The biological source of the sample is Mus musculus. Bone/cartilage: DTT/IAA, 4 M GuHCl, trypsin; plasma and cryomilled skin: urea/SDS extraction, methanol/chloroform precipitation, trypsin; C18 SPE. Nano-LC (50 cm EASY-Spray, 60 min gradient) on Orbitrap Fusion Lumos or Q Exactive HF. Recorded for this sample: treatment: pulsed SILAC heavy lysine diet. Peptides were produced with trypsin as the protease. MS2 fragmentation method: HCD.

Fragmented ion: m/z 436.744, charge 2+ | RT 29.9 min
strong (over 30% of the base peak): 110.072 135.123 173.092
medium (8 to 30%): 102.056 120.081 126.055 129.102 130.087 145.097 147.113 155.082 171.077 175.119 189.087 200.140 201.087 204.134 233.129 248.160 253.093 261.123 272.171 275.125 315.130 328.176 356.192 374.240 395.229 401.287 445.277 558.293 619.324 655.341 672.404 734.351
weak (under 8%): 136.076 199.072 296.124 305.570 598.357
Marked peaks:
| m/z | ion |
|---|---|
| 147.113 | y1 |
| 204.134 | y2 |
| 374.240 | y4 |
| 445.277 | y5 |
| 672.404 | y7 |
| 201.087 | b2 |
| 315.130 | b3 |
| 129.102 | y1-H2O |
| 130.087 | y1-NH3 |
| 173.092 | a2 |
| 356.192 | int NIAG |
| 102.056 | Imm-E |
Peptide call: AENIAGIGK
Confidence: 99%
Competing matches: none close
Calculated monoisotopic mass: 871.4763 Da | Bond coverage: 6 of 8 | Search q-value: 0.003 | Protein match: Titin (Ttn, A2ASS6) | Protein's organism: Mus musculus | Specificity: one end was not made by the enzyme | Order not shown by the fragments: A1-E2, G6-I7